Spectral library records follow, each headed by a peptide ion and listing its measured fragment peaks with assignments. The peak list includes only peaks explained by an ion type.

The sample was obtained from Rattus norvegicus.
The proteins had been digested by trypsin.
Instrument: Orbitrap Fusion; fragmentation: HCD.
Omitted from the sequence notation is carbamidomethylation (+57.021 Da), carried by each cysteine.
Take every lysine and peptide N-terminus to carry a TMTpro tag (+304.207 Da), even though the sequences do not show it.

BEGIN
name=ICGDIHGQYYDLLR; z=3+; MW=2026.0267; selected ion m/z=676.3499
mass;Relative;assignment
136.076;8;Y immonium
158.092;5;y1-17
175.119;34;y1
186.087;6;internal GQ
195.088;14;internal HG
218.059;2;internal CG
223.155;4;internal IH-28
251.150;14;internal IH
271.176;6;y2-17
279.097;3;internal YD
288.203;4;y2
305.214;6;cleaved tag
308.172;3;internal IHG
323.146;4;internal HGQ
333.086;16;internal CGD
349.150;7;internal GQY
384.261;2;y3-17
390.303;10;a1
392.182;3;internal YDL
401.287;45;y3
418.298;32;b1
442.161;7;internal YYD
500.764;9;b6^2+
516.314;7;y4
529.274;7;b7^2+
578.329;5;b2
582.793;19;y9^2+
593.304;7;b8^2+
635.350;5;b3
679.377;10;y5
750.377;100;b4
813.880;4;b11^2+
814.383;5;b11^2+ iso1
835.467;8;a5
842.440;15;y6
863.461;24;b5
952.489;4;y7-18
953.474;5;y7-17
970.498;10;y7
1010.495;4;y8-17
1027.520;66;y8
1164.579;15;y9
1277.664;3;y10
1278.667;3;y10 iso1
END
Certainty: 99%

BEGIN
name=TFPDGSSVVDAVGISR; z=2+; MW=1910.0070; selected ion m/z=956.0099
mass;Relative;assignment
120.081;4;F immonium
158.092;5;y1-17
175.119;17;y1
245.124;8;y2-17
262.151;8;y2
305.215;28;cleaved tag
378.268;9;a1
406.262;60;b1
415.230;4;y4-17
432.257;8;y4
525.336;10;a2
531.325;6;y5
535.321;10;b2-18
553.331;31;b2
602.362;100;y6
717.390;5;y7
765.409;12;b4
947.506;10;prec-17^2+
996.500;6;b7
1002.558;4;y10
1003.560;5;y10 iso1
1146.610;32;y12
1358.690;15;y14
END
Certainty: 99%